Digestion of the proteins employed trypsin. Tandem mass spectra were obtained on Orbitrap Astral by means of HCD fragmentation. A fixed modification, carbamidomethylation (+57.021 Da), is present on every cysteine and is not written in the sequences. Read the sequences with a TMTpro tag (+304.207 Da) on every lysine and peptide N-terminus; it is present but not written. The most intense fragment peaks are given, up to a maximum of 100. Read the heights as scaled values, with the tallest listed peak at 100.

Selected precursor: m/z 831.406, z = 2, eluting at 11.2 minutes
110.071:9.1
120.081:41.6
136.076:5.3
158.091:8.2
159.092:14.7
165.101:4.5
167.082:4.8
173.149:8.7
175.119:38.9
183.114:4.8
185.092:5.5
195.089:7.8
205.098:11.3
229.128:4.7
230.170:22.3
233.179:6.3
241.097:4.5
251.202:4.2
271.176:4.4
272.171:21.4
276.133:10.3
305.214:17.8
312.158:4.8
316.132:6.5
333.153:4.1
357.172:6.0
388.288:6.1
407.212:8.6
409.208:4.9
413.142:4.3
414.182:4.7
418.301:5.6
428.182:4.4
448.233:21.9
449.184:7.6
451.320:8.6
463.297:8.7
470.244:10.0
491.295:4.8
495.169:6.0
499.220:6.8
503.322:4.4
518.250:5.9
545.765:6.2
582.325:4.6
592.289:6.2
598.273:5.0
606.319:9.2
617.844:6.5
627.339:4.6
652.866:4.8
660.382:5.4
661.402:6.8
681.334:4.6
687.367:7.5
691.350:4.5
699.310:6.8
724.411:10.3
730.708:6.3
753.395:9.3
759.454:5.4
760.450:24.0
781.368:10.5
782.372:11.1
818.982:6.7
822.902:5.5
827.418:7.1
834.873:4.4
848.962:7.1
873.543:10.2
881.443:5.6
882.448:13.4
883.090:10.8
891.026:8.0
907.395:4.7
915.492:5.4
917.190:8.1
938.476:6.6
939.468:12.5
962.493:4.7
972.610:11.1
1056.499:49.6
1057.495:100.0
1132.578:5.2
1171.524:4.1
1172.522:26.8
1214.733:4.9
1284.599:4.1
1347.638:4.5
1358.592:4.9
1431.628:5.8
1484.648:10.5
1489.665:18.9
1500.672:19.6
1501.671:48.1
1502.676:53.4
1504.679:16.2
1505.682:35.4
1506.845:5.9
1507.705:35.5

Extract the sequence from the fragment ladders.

Precursor: m/z 831.406; charge: 2+; neutral mass: 1660.797 Da.

Take water plus a proton (19.018) as the start and read the y series from the C-terminus:
y1 175.119: +156.101 = R
y3 448.233: +273.114 = maybe C(+57.02) + L/I, or S + W; order not shown
y? 781.368: +333.135 = maybe F + W; order not shown
y? 1056.499: +275.131 = maybe F + Q; order not shown
y? 1171.524: +115.025 = D
Gap between the last y ion and the whole peptide (MH+): 490.28 = W with the terminal +304.21

b ladder from the N-terminus, baseline proton = 1.007:
b1 491.295: +490.288 = W with the terminal +304.21
b2 606.319: +115.024 = D
b3 753.395: +147.076 = F
b4 881.443: +128.048 = Q
b5 938.476: +57.033 = G

The complement of y 448.233 lies 276.10 from b 938.476: maybe E + F; order not shown

Putting the steps together: WDFQG<276.10><273.114>R. This is not a full sequence.

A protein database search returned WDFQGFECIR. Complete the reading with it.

FE weighs 276.111, for the gap of 276.10.
C(+57.02)I weighs 273.115, for the gap of 273.114.
Its calculated mass is 1660.799 Da, and the precursor gives 1660.797.

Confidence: 0.99
Annotation:
y1: 175.119
y3: 448.233
y6: 781.368
y8: 1056.499
y9: 1171.524
b1: 491.295
b2: 606.319
b3: 753.395
b4: 881.443
b5: 938.476
y1-NH3: 158.091
y2-NH3: 271.176
a1: 463.297
p-NH3++: 822.902
F immonium: 120.081
W immonium: 159.092
cleaved tag: 305.214